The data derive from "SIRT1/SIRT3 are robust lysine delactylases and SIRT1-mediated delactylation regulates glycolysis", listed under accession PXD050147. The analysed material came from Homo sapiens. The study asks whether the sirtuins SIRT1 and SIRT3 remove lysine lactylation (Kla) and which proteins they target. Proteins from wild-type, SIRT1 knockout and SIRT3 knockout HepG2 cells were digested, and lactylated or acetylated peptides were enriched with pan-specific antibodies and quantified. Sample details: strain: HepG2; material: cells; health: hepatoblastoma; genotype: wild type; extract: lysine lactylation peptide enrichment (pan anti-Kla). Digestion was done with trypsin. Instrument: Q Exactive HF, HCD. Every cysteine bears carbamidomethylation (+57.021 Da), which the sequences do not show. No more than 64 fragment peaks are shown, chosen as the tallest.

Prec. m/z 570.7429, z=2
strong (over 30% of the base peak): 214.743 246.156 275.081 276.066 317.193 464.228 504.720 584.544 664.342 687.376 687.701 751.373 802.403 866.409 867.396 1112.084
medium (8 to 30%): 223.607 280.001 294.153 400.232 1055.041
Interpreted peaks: 246.16 -> y2 | 317.19 -> y3 | 464.23 -> y4 | 664.34 -> y5 | 751.37 -> y6 | 866.41 -> y7 | 275.08 -> b3 | 400.23 -> y4-CH4SO | 687.38 -> y6-CH4SO | 802.40 -> y7-CH4SO | 504.72 -> y8-H2O 2+ | 276.07 -> internal CD
ID: GGCDSK(+72.02)M(+15.99)AAR
Estimated confidence: high, 90%
PTMs: lactylation on K6 and oxidation on M7; Formula: C42H73N15O18S2; Monoisotopic mass: 1139.4699 Da; Precursor error: +1.1 ppm; Matched intensity: 71%; Cleavages seen: 6 of 9; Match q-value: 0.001; From protein: Methyl-CpG-binding domain protein 1 (MBD1, Q9UIS9); Neutral mass: 1139.471 Da